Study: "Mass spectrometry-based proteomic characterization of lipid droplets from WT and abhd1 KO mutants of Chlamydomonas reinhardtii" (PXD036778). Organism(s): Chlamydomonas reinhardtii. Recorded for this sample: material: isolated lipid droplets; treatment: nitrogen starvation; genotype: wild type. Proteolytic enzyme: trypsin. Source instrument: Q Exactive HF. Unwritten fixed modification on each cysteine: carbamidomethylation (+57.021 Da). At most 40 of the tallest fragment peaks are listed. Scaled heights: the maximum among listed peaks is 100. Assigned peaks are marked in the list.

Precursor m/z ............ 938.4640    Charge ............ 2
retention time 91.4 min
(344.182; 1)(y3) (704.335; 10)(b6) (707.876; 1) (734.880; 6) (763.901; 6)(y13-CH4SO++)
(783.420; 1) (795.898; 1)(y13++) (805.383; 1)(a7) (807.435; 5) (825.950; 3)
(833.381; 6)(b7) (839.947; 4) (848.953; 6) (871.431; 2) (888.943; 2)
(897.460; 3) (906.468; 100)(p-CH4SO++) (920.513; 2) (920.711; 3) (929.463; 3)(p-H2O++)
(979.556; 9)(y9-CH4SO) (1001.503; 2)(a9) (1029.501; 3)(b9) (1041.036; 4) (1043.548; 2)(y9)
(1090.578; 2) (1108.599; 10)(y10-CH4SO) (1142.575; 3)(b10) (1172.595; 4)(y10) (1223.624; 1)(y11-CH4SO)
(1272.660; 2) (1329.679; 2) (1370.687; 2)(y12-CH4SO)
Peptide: GIDRFDEPVLSM(ox)RPLD
Confidence in the match: fairly high
Could also be: -
Modified residues: oxidation on M12 | Formula: C81H130N22O27S | Precursor error: -3.3 ppm | Matched intensity: 77% | Bond coverage: 6 of 15 | Order taken from the database: G1-D3, R4-D6, P8-V9, S11-R13, P14-D16